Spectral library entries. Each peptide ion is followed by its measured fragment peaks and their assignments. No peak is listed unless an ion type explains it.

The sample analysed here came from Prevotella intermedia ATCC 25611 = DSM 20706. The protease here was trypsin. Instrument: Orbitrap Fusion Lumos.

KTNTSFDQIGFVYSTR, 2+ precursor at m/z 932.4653
1. 120.080 5 "immonium F"
2. 171.112 6 "IG internal"
3. 175.118 23 "y1"
4. 188.102 4 "TN-CO internal"
5. 212.139 6 "b2-H2O"
6. 216.097 19 "TN internal"
7. 230.149 8 "b2"
8. 235.107 5 "SF internal"
9. 276.166 7 "y2"
10. 299.171 7 "QIG internal"
11. 304.165 4 "GFV internal"
12. 317.144 6 "TNT internal"
13. 327.165 7 "b3-NH3"
14. 344.192 5 "b3"
15. 346.172 6 "y3-NH3"
16. 363.198 17 "y3"
17. 417.245 5 "a4"
18. 427.230 8 "b4-H2O"
19. 445.240 4 "b4"
20. 509.236 7 "y4-NH3"
21. 514.260 6 "b5-H2O"
22. 526.261 32 "y4"
23. 532.271 5 "b5"
24. 625.329 22 "y5"
25. 679.340 4 "b6"
26. 772.398 15 "y6"
27. 794.367 15 "b7"
28. 829.419 100 "y7"
29. 905.407 4 "b8-NH3"
30. 922.424 8 "b8"
31. 923.457 13 "parent-H2O++"
32. 923.959 19 "parent-NH3++"
33. 942.503 43 "y8"
34. 1018.489 4 "b9-NH3"
35. 1035.510 6 "b9"
36. 1052.550 5 "y9-H2O"
37. 1053.540 17 "y9-NH3"
38. 1070.562 84 "y9"
39. 1185.589 52 "y10"
40. 1239.601 4 "b11"
41. 1332.657 48 "y11"
42. 1401.680 4 "y12-H2O"
43. 1402.672 5 "y12-NH3"
44. 1419.689 55 "y12"
45. 1520.735 22 "y13"
46. 1521.740 26 "y13 13C"
47. 1617.756 7 "y14-NH3"
48. 1634.778 31 "y14"
49. 1717.816 6 "y15-H2O"
50. 1718.815 7 "y15-NH3"
51. 1735.827 28 "y15"
Confidence: 0.99

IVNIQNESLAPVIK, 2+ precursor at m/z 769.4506
1. 101.071 4 "immonium Q"
2. 129.102 12 "y1-H2O"
3. 130.086 5 "y1-NH3"
4. 147.113 13 "y1"
5. 169.133 7 "PV-CO internal"
6. 185.165 42 "a2"
7. 197.128 11 "PV internal"
8. 200.139 36 "NI-CO internal"
9. 213.160 33 "b2"
10. 214.118 14 "VN internal"
11. 228.134 15 "NI internal"
12. 242.150 3 "IQ internal"
13. 243.108 4 "QN internal"
14. 260.197 19 "y2"
15. 282.181 4 "LAP internal"
16. 310.213 15 "PVI internal"
17. 327.203 76 "b3"
18. 356.194 11 "NIQ internal"
19. 359.266 4 "y3"
20. 372.152 5 "QNE internal"
21. 381.250 6 "LAPV internal"
22. 412.293 12 "a4"
23. 440.286 11 "b4"
24. 456.319 100 "y4"
25. 527.356 27 "y5"
26. 640.441 9 "y6"
27. 727.473 26 "y7"
28. 856.512 14 "y8"
29. 970.556 38 "y9"
30. 1080.608 6 "y10-H2O"
31. 1081.593 18 "y10-NH3"
32. 1098.616 34 "y10"
33. 1211.703 12 "y11"
34. 1308.710 5 "y12-NH3"
35. 1325.740 25 "y12"
Confidence: 0.99

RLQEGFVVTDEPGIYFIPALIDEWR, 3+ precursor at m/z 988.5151
1. 120.080 7 "immonium F"
2. 136.075 14 "immonium Y"
3. 141.102 3 "PA-CO internal"
4. 155.081 15 "PG internal"
5. 169.097 4 "PA internal"
6. 175.119 6 "y1"
7. 217.081 6 "TD internal"
8. 245.077 5 "DE internal"
9. 268.165 10 "PGI internal"
10. 282.181 8 "IPA internal"
11. 283.144 7 "YF-CO internal"
12. 311.138 5 "YF internal"
13. 344.170 4 "y2-NH3"
14. 346.123 3 "TDE internal"
15. 361.197 17 "y2"
16. 403.234 5 "GFVV internal"
17. 424.224 3 "IYF internal"
18. 431.229 5 "PGIY internal"
19. 490.240 18 "y3"
20. 510.289 3 "PALID internal"
21. 564.301 4 "b10-H2O++"
22. 718.347 5 "y5"
23. 731.384 11 "b6"
24. 802.457 9 "a7"
25. 830.450 18 "b7"
26. 901.527 6 "a8"
27. 929.520 21 "b8"
28. 999.524 100 "y8"
29. 1030.566 8 "b9"
30. 1112.609 16 "y9"
31. 1145.594 28 "b10"
32. 1246.635 6 "a11"
33. 1259.674 25 "y10"
34. 1274.634 45 "b11"
35. 1422.737 20 "y11"
36. 1428.709 13 "b13"
37. 1429.713 14 "b13 13C"
38. 1541.795 5 "b14"
Confidence: 0.99

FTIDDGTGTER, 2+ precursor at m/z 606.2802
1. 86.096 28 "immonium L/I"
2. 120.080 48 "immonium F"
3. 175.119 28 "y1"
4. 221.128 59 "a2"
5. 231.113 24 "b2-H2O"
6. 249.123 42 "b2"
7. 344.197 12 "b3-H2O"
8. 462.231 12 "y4"
9. 563.279 8 "y5"
10. 620.299 62 "y6"
11. 735.326 52 "y7"
12. 832.342 9 "y8-H2O"
13. 850.353 100 "y8"
14. 963.437 78 "y9"
15. 1064.484 19 "y10"
Confidence: 0.99